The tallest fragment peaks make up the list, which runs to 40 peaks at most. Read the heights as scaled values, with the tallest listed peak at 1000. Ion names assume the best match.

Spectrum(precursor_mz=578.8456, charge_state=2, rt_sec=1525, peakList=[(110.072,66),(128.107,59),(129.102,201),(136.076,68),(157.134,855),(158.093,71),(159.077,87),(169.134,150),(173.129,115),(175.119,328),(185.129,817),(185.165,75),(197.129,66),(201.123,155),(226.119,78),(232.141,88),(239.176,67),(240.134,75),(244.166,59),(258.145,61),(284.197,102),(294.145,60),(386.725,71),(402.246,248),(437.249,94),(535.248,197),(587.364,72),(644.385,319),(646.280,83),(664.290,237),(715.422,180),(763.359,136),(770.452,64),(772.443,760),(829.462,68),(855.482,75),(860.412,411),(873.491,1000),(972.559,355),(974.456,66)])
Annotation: 175.119 -> y(1) +R, 232.141 -> y(2) +G, 402.246 -> y(4) +GI, 587.364 -> y(5) +K(+57.02), 644.385 -> y(6) +G, 715.422 -> y(7) +A, 772.443 -> y(8) +G, 386.725 -> y(8)++, 873.491 -> y(9) +T, 437.249 -> y(9)++, 972.559 -> y(10) +V, 185.129 -> b(2) +AL, 284.197 -> b(3) +V, 158.093 -> y(1)-NH3, 855.482 -> y(9)-H2O, 157.134 -> a(2), 159.077 -> int TG, 173.129 -> int VT-CO, 201.123 -> int VT, 240.134 -> int VTG-H2O, 258.145 -> int VTG
Candidate: ALVTGAGK(+57.02)GIGR
Match confidence: 75%

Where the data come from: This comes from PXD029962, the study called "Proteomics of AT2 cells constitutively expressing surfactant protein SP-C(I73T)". The origin of the sample is Mus musculus. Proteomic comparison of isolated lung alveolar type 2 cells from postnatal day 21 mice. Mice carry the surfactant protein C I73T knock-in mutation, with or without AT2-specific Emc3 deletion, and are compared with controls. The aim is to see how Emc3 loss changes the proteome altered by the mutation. Recorded for this sample: strain: C57BL/6J; material: isolated lung alveolar type 2 cells; genotype: Sftpc I73T knock-in (I73T/CreERT). Proteins were proteolysed with trypsin. Data were collected with HCD fragmentation on Q Exactive HF.